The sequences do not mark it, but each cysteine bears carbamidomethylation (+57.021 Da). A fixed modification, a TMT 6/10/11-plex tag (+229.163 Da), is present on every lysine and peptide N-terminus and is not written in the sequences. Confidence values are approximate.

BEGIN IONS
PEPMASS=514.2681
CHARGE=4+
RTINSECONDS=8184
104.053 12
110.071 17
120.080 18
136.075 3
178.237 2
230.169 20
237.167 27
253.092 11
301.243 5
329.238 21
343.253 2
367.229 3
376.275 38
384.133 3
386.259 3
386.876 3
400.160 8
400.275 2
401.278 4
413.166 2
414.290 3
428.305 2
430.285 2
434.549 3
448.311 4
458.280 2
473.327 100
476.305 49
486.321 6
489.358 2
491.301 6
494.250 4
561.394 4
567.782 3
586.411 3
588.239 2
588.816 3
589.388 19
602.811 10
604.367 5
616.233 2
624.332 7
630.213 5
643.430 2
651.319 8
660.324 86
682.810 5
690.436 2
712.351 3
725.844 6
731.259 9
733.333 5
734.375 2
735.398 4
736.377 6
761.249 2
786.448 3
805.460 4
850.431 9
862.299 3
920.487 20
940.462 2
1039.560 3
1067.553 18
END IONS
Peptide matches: {"VFITDDFHDMMPK": "confident"}
PTMs: only the fixed ones | Molecular formula: C88[13C]8H146N18[15N]2O25S2 | Intensity explained: 84% | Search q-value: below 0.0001 | Protein: Histidine kinase/HSP90-like ATPase domain-containing protein (HSP90B1, A0ABI7Y6C6) | Protein's organism: Felis catus | Neutral mass: 2053.043 Da
Labelled peaks: 473.327: y2; 660.324: b9++; 476.305: b2; 376.275: y1; 237.167: y2++; 329.238: b1; 230.169: tag ion; 920.487: b6; 589.388: b3; 1067.553: b7; 120.080: imm F; 110.071: imm H; 104.053: imm M; 253.092: int(HD); 602.811: b8++; 850.431: y5; 651.319: b9-H2O++; 400.160: int(DFH); 725.844: b10++; 604.367: y3; 682.810: y9++; 733.333: y10++; 301.243: a1; 448.311: a2; 494.250: y6++; 805.460: b5; 561.394: a3; 1039.560: a7; 384.133: int(HDM); 567.782: y7++; 690.436: b4

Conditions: The origin of the sample is Felis catus. Recorded for this sample: material: kidney cortex. Proteins were digested with trypsin. Instrument = Orbitrap Fusion Lumos.